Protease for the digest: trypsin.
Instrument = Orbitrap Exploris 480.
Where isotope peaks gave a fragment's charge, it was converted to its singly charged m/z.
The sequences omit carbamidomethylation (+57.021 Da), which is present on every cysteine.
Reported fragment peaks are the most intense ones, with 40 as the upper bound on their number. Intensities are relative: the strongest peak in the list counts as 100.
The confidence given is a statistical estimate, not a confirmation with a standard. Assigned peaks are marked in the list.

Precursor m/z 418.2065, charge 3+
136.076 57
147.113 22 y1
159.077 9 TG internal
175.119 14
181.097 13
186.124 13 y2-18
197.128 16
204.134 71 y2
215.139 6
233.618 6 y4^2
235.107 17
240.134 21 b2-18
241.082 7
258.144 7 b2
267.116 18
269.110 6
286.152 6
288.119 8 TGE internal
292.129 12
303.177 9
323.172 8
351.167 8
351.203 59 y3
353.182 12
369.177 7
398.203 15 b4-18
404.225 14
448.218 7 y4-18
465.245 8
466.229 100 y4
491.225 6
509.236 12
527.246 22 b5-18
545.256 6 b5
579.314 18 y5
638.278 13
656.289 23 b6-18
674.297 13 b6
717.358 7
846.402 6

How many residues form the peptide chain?
11 residues long.

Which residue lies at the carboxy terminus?
Lysine (K)

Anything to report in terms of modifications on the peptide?
Yes. On the peptide: deamidation on N8.

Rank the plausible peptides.
1) EKTGEEIN(deam)FGK [0.99]

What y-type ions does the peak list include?
y1, y2, y3, y4 and y5.

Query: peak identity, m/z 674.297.
The peak at m/z 674.297 is assigned to b6, which represents the first 6 residues (EKTGEE), charge 1+.